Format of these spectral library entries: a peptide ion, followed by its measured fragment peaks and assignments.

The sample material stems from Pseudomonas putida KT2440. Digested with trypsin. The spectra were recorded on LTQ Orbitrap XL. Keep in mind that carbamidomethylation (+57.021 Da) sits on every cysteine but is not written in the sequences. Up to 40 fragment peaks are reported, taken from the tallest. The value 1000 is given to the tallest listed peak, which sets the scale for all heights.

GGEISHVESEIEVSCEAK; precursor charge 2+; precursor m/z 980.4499
218.150 <160> [y2]
244.094 <143> [b3]
553.277 <63> [a6]
563.252 <140> [b6-H2O]
581.267 <337> [b6]
594.256 <651> [y5]
652.343 <139> [a7]
680.332 <689> [b7]
693.321 <77> [y6]
758.852 <446> [y13++]
802.372 <253> [y14++]
809.379 <254> [b8]
822.362 <65> [y7]
971.446 <178> [p-H2O++]
971.949 <297> [p-NH3++]
1151.525 <186> [y10]
1267.579 <253> [b12]
1280.566 <1000> [y11]
1366.643 <151> [b13]
1379.626 <554> [y12]
1516.709 <149> [y13]
1603.750 <64> [y14]
Chance of being right: 0.99